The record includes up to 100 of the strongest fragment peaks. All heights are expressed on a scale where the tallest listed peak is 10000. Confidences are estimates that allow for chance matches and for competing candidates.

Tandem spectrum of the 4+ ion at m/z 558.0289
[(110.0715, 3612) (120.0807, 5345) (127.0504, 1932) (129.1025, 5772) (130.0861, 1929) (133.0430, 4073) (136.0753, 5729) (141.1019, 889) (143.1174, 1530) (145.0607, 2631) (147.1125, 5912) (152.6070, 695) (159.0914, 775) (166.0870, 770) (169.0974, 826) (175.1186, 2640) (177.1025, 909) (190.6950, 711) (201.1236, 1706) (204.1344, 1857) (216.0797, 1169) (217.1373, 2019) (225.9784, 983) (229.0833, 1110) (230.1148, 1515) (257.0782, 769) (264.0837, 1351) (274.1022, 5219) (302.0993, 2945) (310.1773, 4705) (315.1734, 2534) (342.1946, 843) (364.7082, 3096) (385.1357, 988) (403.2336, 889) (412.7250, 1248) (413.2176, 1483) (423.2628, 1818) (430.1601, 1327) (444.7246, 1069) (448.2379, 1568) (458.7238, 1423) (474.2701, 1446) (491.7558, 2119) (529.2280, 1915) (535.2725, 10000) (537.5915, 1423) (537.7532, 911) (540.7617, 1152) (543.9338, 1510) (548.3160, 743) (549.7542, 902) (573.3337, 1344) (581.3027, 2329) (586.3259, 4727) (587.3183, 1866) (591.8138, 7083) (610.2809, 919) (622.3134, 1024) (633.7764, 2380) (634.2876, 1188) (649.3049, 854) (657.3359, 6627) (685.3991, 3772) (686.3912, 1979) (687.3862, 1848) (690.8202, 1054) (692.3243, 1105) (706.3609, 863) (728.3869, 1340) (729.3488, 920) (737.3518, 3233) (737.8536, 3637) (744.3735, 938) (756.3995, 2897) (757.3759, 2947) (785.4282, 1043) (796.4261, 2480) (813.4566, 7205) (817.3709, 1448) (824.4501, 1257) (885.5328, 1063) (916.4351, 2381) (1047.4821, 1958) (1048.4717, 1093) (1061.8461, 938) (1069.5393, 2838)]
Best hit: KHDIYVC(+57.02)MISSAHNVAAQGK (prob. 0.99)
Modified residues: carbamidomethylation on C7 | Precursor mass error: +1.5 ppm | Bond coverage: 14 of 19 | Source protein: Rab GDP dissociation inhibitor (LOC118300425, A0A8D3C1X4) | Position in protein: 361-380 | Species: Scophthalmus maximus | Observed mass: 2228.086 Da | Order not fixed by the main ion series: K1-Y5, A17-Q18
Ion assignments: 147.1125 [y1 +K], 204.1344 [y2 +G], 403.2336 [y4 +AQ], 474.2701 [y5 +A], 573.3337 [y6 +V], 687.3862 [y7 +N], 824.4501 [y8 +H], 412.7250 [y8^2], 448.2379 [y9^2 +A], 491.7558 [y10^2 +S], 1069.5393 [y11 +S], 535.2725 [y11^2], 591.8138 [y12^2 +I], 737.3518 [y14^2 +C(+57.02)M], 657.3359 [b5], 756.3995 [b6 +V], 916.4351 [b7 +C(+57.02)], 458.7238 [b7^2], 1047.4821 [b8 +M], 129.1025 [y1-H2O], 130.0861 [y1-NH3], 110.0715 [imm(H)], 133.0430 [imm(C(cam))], 136.0753 [imm(Y)], 737.8536 [y14^2+i]

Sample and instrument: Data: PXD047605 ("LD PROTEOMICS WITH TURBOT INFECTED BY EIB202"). Sample from Scophthalmus maximus. Experimental condition: material: liver lipid droplets; time: 48 hours post-injection; treatment: PBS injection (control). Cleaved with trypsin. MS instrument: Q Exactive HF | fragmentation: HCD.